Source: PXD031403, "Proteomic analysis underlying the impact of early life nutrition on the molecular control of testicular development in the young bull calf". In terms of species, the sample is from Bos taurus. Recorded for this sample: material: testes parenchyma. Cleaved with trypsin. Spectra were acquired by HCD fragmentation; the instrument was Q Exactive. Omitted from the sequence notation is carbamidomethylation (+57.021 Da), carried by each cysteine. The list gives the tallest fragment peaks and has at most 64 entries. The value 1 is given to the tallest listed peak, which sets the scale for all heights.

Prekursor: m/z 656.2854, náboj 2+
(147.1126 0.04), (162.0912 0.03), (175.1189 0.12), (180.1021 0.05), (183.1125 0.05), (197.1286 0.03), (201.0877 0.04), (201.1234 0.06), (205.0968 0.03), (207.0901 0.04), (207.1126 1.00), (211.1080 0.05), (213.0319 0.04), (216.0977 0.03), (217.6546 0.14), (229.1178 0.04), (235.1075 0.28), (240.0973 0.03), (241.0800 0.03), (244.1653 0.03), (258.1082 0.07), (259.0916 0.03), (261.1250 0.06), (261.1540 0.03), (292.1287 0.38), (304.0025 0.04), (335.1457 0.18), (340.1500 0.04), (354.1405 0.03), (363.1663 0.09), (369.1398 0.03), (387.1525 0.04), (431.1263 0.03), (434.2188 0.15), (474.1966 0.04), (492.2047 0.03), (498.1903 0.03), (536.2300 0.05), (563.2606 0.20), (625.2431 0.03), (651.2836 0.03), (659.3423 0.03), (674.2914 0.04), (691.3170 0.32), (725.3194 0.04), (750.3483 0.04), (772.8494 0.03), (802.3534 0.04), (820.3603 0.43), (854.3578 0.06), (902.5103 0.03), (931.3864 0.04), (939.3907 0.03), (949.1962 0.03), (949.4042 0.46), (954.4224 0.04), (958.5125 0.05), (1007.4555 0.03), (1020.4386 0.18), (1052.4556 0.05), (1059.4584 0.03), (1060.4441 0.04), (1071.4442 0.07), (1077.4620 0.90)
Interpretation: SFGAEEQEVCR
Posterior probability: 99%
Calculated monoisotopic mass: 1310.5561 Da
Precursor error: +0.1 ppm
Cleavages seen: 9 of 10
Fragment assignments:
m/z 175.1189: y1
m/z 201.0877: int. AE
m/z 201.1234: int. EV-CO
m/z 205.0968: int. FG
m/z 207.1126: a2
m/z 211.1080: int. EV-H2O
m/z 229.1178: int. EV
m/z 235.1075: b2
m/z 240.0973: int. EQ-H2O
m/z 241.0800: int. EE-H2O
m/z 258.1082: int. EQ
m/z 259.0916: int. EE
m/z 292.1287: b3
m/z 335.1457: y2
m/z 363.1663: b4
m/z 369.1398: int. EEQ-H2O
m/z 387.1525: int. EEQ
m/z 434.2188: y3
m/z 474.1966: b5-H2O
m/z 492.2047: b5
m/z 563.2606: y4
m/z 674.2914: y5-NH3
m/z 691.3170: y5
m/z 802.3534: y6-H2O
m/z 820.3603: y6
m/z 931.3864: y7-H2O
m/z 949.4042: y7
m/z 1020.4386: y8
m/z 1059.4584: y9-H2O
m/z 1060.4441: y9-NH3
m/z 1077.4620: y9